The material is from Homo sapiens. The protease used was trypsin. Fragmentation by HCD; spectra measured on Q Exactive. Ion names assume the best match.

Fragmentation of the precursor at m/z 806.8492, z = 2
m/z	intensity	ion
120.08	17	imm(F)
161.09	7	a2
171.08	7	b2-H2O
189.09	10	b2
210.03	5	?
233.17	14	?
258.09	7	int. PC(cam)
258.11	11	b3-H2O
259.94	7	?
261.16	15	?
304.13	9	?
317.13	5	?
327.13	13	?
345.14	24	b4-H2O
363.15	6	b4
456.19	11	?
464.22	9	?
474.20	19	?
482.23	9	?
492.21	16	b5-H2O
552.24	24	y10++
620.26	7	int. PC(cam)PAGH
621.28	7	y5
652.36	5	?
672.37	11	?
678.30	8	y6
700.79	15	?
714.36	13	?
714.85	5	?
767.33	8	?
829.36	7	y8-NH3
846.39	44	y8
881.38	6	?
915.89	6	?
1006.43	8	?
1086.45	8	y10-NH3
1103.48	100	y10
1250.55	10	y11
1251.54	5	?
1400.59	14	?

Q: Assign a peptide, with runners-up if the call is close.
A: STSSFPC(cam)PAGHFNGF (very strong, 99%)

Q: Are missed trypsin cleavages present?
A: Zero.